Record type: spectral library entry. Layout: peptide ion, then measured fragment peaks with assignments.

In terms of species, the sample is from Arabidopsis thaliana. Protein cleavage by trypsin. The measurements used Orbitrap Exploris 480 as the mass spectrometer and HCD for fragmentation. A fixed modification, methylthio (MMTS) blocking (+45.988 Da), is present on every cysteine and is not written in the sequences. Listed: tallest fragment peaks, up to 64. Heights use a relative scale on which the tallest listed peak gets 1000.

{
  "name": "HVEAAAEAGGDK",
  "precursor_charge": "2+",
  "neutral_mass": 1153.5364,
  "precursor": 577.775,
  "mz_array": [129.103,136.076,147.113,152.227,164.119,180.419,188.810,209.140,227.283,227.300,237.135,256.698,264.937,285.302,306.869,363.240,366.178,447.218,647.299,718.341,843.606,900.402,918.420,979.942,1017.487],
  "intensity_array": [122,112,200,115,159,106,96,990,142,956,620,106,105,105,113,115,110,179,177,168,119,145,1000,115,410],
  "label": ["y(1)-H2O","","y(1)","","","","","a(2)","","","b(2)","","","","","","b(3)","y(5)","y(7)","y(8)","","y(10)-H2O","y(10)","","y(11)"]
}
Confidence in the match: 99%

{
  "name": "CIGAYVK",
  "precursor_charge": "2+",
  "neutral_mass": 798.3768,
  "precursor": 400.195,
  "mz_array": [120.081,122.009,129.066,129.103,130.087,131.118,132.085,136.076,140.107,143.118,147.113,168.102,171.113,186.088,187.090,190.072,197.129,208.097,214.155,218.067,225.124,227.289,227.305,235.094,235.144,242.150,246.182,247.108,260.198,263.089,292.130,299.172,317.219,330.690,334.709,353.182,362.196,363.203,370.209,384.261,391.198,409.218,409.247,410.204,412.255,427.230,427.268,428.251,445.278,480.284,495.295,502.267,512.321,522.305,537.304,540.313,558.362,572.353,650.390,660.374,668.410,669.394,686.421,725.348],
  "intensity_array": [19,73,21,159,177,352,36,310,118,22,356,19,19,26,325,74,68,77,85,21,168,39,25,1000,34,428,165,32,40,36,359,249,320,65,133,75,44,50,30,89,51,23,43,160,51,77,82,177,193,23,24,23,38,33,559,39,905,46,56,25,131,604,629,25],
  "label": ["","a(1)","","y(1)-H2O","y(1)-NH3","","","imm Y","","","y(1)","","","","","","","","","","","","","a(2)","","internal-IGA","y(2)","","","b(2)","internal-GAY","","","","","","","","","","internal-GAYV","","y(3)","","","","","","","y(4)","","","","","y(5)","","","","y(6)","","","","",""]
}
Confidence in the match: 99%